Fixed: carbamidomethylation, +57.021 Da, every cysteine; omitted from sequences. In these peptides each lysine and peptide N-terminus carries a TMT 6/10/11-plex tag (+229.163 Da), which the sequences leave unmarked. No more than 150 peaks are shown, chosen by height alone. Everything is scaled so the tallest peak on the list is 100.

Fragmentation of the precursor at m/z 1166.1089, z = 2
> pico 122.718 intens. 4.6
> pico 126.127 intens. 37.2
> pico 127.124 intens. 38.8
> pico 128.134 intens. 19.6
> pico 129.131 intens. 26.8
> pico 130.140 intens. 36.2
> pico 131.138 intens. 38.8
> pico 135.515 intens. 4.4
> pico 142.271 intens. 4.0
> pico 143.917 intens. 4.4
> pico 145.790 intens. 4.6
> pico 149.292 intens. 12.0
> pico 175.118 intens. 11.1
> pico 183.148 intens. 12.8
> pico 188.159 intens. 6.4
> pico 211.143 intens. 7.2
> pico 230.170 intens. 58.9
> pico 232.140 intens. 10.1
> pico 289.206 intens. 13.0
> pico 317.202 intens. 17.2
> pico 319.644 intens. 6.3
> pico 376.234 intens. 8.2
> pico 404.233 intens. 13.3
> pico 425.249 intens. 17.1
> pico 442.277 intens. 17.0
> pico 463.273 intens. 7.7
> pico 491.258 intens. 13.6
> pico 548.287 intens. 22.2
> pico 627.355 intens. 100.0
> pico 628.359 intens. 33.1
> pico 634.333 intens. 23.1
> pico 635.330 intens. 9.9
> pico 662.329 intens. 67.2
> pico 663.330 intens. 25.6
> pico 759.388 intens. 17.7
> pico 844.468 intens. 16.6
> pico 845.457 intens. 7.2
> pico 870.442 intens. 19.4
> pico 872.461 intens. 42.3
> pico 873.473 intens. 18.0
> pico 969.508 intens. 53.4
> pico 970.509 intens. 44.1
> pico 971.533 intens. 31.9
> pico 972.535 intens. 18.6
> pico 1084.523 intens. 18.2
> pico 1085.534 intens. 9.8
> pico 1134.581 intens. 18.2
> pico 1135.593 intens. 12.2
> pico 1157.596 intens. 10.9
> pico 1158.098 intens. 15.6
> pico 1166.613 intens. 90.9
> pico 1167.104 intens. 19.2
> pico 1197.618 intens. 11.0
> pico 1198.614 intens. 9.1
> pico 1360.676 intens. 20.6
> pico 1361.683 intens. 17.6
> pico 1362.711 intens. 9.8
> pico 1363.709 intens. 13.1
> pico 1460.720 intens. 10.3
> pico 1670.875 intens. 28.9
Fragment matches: reporter = 126.13 | reporter = 127.12 | reporter = 128.13 | reporter = 129.13 | reporter = 130.14 | reporter = 131.14 | y1 = 175.12 | int. PL-CO = 183.15 | int. PL = 211.14 | whole tag = 230.17 | y2 = 232.14 | a1 = 289.21 | b1 = 317.20 | a2 = 376.23 | b2 = 404.23 | y4-NH3 = 425.25 | y4 = 442.28 | a3 = 463.27 | b3 = 491.26 | b4 = 548.29 | y6 = 627.36 | y6 isotope = 628.36 | a5 = 634.33 | a5 isotope = 635.33 | b5 = 662.33 | b5 isotope = 663.33 | b6 = 759.39 | a7 = 844.47 | y9 = 870.44 | b7 = 872.46 | b7 isotope = 873.47 | y10 = 969.51 | y10 isotope = 970.51 | b8 = 971.53 | b8 isotope = 972.54 | y11 = 1084.52 | y11 isotope = 1085.53 | b9 = 1134.58 | b9 isotope = 1135.59 | p-NH3++ = 1157.60 | p-NH3++ isotope = 1158.10 | y12 = 1197.62 | y12 isotope = 1198.61 | y13 = 1360.68 | y13 isotope = 1361.68 | b11 = 1362.71 | b11 isotope = 1363.71
Best hit: SSSGNPLVYLDVGADGQPLGR
Probability correct: 99%
Mods: only the fixed ones; Chemical formula: C98[13C]4H164N27[15N]O34; Calculated mass: 2330.2069 Da; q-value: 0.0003; Observed mass: 2330.203 Da; Peptide ends: one end was not made by the enzyme; Order not shown by the fragments: G13-D15, G16-Q17, P18-L19

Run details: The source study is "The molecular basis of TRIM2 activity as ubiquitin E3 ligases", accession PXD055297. The study covers Homo sapiens and Mus musculus. Recorded for this sample: method: TMT isobaric labelling, high pH reversed-phase fractionation, nanoLC-MS/MS DDA; fraction: fraction 11. Digest: trypsin. Fragmented using HCD.